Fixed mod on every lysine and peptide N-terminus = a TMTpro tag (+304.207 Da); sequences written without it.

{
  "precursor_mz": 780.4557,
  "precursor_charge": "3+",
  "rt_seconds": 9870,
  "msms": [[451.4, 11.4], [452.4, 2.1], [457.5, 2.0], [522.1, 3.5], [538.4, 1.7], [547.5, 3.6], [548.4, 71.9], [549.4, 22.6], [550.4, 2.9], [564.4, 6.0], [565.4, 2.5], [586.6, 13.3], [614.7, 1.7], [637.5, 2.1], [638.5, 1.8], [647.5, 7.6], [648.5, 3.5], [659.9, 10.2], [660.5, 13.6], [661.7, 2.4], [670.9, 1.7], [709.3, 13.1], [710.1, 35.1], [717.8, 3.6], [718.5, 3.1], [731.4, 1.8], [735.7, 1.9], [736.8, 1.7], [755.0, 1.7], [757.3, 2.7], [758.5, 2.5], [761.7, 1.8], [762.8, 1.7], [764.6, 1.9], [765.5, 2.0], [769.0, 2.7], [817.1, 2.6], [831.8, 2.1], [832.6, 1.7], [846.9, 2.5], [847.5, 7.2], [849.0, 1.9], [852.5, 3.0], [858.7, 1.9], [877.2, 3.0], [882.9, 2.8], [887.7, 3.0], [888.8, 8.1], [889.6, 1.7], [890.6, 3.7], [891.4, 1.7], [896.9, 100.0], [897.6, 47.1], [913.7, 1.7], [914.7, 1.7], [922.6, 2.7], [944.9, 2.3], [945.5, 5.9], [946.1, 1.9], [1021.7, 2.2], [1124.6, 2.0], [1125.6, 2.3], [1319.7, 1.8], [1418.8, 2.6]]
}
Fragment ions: y1 +K 451.4, y2 +P 548.4, y3 +V 647.5, y5 +FQ 922.6, y6 +V 1021.7, b7++ 522.1, b8++ +E 586.6, b9++ +F 659.9, b10++ +V 709.3, b13++ +FQV 896.9, b13-H2O++ 887.7, y1 iso1 452.4, y2 iso1 549.4, y3 iso1 648.5
Match: GPVELLEEFVFQVPK (almost certain, 98%)
Modifications: only the fixed ones; Theoretical neutral mass: 2338.3434 Da; Error: +0.8 ppm; Share of listed intensity explained: 55%; Backbone bonds with an ion: 7 of 14; From protein: Integrator complex subunit 15 (INTS15, Q96N11); Taxon: Homo sapiens; Neutral mass: 2338.345 Da; Residues the ladder does not order: G1-E7, F11-Q12

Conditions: The sample was prepared from Homo sapiens. HEK293T cells were subjected to Torin1 treatment or withdrawal of single amino acids, and newly synthesized proteins were labelled with azidohomoalanine, enriched on streptavidin and quantified by TMTpro 16plex. Sample details: strain: HEK293T; material: cultured cells; extract: AHA-labelled newly synthesized proteins, streptavidin enrichment. Digestion: trypsin. Instrument: Orbitrap Fusion Lumos, CID. Expect fragment mass errors of up to 0.5 m/z.